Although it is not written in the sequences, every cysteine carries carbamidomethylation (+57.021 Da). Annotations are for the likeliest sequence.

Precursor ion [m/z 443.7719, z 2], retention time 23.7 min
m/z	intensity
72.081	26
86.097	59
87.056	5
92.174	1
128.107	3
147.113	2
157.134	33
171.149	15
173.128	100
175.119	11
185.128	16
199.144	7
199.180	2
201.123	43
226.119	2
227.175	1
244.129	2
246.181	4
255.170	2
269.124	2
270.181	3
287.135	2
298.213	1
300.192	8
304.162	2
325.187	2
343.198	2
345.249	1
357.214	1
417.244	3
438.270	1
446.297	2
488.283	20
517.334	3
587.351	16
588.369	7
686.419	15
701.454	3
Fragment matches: 72.081 [Imm-V] | 86.097 [Imm-L/I] | 157.134 [AI-CO internal] | 171.149 [VV-CO internal] | 173.128 [a2] | 175.119 [y1] | 185.128 [AI internal] | 199.144 [VV internal] | 201.123 [b2] | 270.181 [VVA internal] | 287.135 [y2-NH3] | 300.192 [b3] | 304.162 [y2] | 417.244 [y3] | 488.283 [y4] | 587.351 [y5] | 686.419 [y6]
Potential peptides:
1. SIVVAIER, 99%
Modified residues: none; Molecular formula: C39H71N11O12; Calculated mass: 885.5284 Da; Precursor mass error: +1.0 ppm; Protein match: Small ribosomal subunit protein uS17 (rpsQ, B6EPT4); Position in protein: 20-27; Taxon: Aliivibrio salmonicida; Observed mass: 885.529 Da; Order not fixed by the main ion series: S1-I2

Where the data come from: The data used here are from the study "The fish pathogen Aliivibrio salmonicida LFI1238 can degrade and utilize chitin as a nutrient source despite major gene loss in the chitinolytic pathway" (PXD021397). Sampled organism(s): Aliivibrio salmonicida LFI1238. Conditions of this sample: strain: LFI1238; medium: minimal medium with 1% beta-chitin as sole carbon source; time: mid-exponential phase. The protease used was trypsin. The fragmentation method was HCD, and the measurements were made on Q Exactive.